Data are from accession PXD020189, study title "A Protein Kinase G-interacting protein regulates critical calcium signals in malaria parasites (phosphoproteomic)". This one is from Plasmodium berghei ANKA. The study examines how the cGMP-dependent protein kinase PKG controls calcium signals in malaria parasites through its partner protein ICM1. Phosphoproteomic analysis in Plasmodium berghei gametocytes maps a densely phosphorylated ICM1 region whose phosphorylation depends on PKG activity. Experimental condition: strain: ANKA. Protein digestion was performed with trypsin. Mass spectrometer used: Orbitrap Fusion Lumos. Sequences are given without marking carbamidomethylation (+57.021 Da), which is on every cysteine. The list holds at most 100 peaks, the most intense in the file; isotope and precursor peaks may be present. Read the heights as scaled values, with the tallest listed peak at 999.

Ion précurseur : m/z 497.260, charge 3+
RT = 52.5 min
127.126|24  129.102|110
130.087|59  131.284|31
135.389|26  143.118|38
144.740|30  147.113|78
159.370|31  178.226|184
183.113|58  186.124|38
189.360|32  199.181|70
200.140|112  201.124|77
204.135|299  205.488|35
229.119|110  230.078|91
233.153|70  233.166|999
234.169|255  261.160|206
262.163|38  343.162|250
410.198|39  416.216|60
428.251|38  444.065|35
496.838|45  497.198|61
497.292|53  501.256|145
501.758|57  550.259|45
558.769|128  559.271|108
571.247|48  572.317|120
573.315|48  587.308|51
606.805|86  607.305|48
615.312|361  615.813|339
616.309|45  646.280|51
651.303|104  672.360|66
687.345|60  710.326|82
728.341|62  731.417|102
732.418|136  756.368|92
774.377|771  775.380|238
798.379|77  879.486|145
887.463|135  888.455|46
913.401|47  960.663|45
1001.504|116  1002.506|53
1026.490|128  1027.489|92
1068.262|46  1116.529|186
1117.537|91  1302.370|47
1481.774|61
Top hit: FILDNISDRPDGK
P(correct): 0.99
Mods: none | Molecular formula: C65H104N18O22 | Calculated mass: 1488.7573 Da | From protein: Eukaryotic translation initiation factor 3 subunit D (PBANKA_1206100, A0A509AN37) | Position in protein: 504-516 | Precursor neutral mass: 1488.758 Da | Order taken from the database: F1-I2, P10-D11
Marked peaks:
129.10: y1-H2O
130.09: y1-NH3
147.11: y1
183.11: internal-IS-H2O
186.12: y2-H2O
201.12: internal-IS
204.14: y2
229.12: internal-LD
230.08: internal-DN
233.17: a2
234.17: a2 13C
261.16: b2
262.16: b2 13C
343.16: internal-LDN
416.22: y4
501.26: y9^2+
501.76: y9^2+ 13C
550.26: y10-NH3^2+
558.77: y10^2+
559.27: y10^2+ 13C
572.32: y5
573.32: y5 13C
615.31: y11^2+
615.81: y11^2+ 13C
616.31: y11^2+ 13C2
687.35: y6
756.37: y7-H2O
774.38: y7
775.38: y7 13C
887.46: y8
1001.50: y9
1002.51: y9 13C
1116.53: y10
1117.54: y10 13C